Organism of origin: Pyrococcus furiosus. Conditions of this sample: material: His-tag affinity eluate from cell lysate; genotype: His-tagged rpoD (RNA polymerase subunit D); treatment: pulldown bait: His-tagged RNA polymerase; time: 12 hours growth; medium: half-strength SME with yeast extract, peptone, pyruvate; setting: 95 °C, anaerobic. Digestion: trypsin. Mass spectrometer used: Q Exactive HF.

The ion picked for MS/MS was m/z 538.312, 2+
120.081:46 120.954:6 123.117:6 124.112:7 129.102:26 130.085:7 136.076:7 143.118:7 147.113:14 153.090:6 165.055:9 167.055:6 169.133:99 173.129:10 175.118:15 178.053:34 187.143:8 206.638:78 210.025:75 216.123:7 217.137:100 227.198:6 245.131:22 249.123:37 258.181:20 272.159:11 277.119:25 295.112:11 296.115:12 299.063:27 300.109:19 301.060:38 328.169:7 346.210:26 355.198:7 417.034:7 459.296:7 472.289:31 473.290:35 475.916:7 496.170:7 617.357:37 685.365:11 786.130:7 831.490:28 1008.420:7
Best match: IMTLSALAQK (99%)
Modified residues: none
Chemical formula: C47H86N12O14S
Monoisotopic mass: 1074.6107 Da
Cleavages seen: 5 of 9
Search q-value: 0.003
Protein match: NADH oxidase (PF1532, Q8U0Q3)
Protein positions: 393-402
Stretches of unproven order: I1-M2, T3-L4, S5-A6, A8-Q9
Annotated peaks: 129.102 -> y1-H2O, 130.085 -> y1-NH3, 147.113 -> y1, 217.137 -> a2, 245.131 -> b2, 272.159 -> internal LSA, 328.169 -> b3-H2O, 346.210 -> y3, 459.296 -> y4, 617.357 -> y6, 831.490 -> y8